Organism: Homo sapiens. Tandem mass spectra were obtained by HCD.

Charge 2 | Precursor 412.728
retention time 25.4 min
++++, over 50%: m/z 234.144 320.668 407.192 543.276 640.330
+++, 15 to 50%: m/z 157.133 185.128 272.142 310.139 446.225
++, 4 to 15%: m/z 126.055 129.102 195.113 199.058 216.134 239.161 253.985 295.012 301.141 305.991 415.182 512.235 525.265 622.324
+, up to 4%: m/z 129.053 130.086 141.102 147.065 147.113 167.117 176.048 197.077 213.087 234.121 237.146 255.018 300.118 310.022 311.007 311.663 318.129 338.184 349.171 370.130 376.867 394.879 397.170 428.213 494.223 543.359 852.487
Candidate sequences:
* LAPPPDSK [almost certain, 99%]
Formula: C37H61N9O12 | Calculated monoisotopic mass: 823.4440 Da | Backbone bonds with an ion: 6 of 7 | Taxon: Homo sapiens | Stretches of unproven order: L1-A2
Assigned peaks: y(1) at 147.113 | y(2) at 234.144 | y(3) at 349.171 | y(4) at 446.225 | y(5) at 543.276 | y(5)^2 at 272.142 | y(6) at 640.330 | y(6)^2 at 320.668 | b(2) at 185.128 | y(1)-H2O at 129.102 | y(1)-NH3 at 130.086 | y(2)-H2O at 216.134 | y(4)-H2O at 428.213 | y(5)-H2O at 525.265 | y(6)-H2O at 622.324 | y(6)-H2O^2 at 311.663 | b(2)-H2O at 167.117 | a(2) at 157.133 | int(PP) at 195.113 | int(PD) at 213.087 | int(PDS) at 300.118 | int(PPD) at 310.139 | int(PPDS) at 397.170 | int(PPPD) at 407.192 | int(PPPDS) at 494.223